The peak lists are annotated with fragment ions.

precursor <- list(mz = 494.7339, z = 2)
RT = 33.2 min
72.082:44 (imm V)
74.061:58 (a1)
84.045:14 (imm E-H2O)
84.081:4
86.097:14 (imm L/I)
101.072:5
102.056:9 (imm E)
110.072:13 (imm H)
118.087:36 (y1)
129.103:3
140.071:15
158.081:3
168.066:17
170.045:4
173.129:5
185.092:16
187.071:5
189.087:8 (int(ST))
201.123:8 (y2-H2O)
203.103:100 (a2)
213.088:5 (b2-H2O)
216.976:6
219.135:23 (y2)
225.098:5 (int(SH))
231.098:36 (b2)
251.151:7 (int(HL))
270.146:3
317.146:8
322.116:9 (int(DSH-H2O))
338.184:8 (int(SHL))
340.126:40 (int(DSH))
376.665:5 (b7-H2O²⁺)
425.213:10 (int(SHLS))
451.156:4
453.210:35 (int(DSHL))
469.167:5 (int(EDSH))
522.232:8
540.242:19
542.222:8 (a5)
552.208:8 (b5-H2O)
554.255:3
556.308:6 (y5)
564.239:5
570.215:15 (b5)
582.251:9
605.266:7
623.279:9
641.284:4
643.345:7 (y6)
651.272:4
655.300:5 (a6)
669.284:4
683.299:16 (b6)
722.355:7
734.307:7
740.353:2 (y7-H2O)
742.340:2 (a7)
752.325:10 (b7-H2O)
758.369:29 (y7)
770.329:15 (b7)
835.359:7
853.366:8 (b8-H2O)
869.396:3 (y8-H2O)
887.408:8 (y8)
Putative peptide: TEDSHLSTV
Est. probability: 0.99
PTMs: none
Cleavages seen: 8 of 8
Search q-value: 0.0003
Neutral mass: 987.453 Da
Stretches of unproven order: none

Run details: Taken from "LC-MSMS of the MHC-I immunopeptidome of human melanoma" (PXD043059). Sample species: Homo sapiens. Sample conditions: extract: MHC class I immunoprecipitated peptides. The analysis was done without digesting the sample with a protease. Run on orbitrap.